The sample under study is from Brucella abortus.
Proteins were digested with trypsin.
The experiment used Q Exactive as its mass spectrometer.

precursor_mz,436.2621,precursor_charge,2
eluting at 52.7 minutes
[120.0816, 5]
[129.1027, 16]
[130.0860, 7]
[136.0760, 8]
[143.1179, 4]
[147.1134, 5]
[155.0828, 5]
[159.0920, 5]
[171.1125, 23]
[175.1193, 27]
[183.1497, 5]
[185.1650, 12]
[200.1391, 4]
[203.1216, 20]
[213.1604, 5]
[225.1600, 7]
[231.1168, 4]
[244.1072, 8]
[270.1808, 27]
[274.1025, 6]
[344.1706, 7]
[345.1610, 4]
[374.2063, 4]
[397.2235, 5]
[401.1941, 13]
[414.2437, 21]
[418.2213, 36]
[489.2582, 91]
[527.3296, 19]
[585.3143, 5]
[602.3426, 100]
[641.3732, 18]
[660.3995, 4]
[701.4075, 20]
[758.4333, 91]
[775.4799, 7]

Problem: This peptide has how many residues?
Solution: Peptide length = 8 residues.

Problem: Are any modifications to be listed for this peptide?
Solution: Nope.

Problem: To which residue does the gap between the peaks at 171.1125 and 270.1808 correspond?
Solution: A gap of 99.0683 fits valine (V), residue mass 99.0684.

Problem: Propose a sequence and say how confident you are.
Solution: LGVLAGWR, 99%

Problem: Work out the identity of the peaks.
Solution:
602.3426,y5+
489.2582,y4+
758.4333,y7+
418.2213,y3+
270.1808,b3+
175.1193,y1+
171.1125,b2+
701.4075,y6+
401.1941,y3-NH3+
185.1650,internal-VL-CO
244.1072,internal-GW
344.1706,y2-NH3+
585.3143,y5-NH3+
159.0920,immonium W
213.1604,internal-VL
143.1179,a2+

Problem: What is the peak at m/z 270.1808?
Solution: Peak at m/z 270.1808, assigned b3+: the first 3 residues (LGV), charge 1+.

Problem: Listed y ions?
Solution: y1, y3, y4, y5, y6 and y7.

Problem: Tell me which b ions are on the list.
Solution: b2 and b3.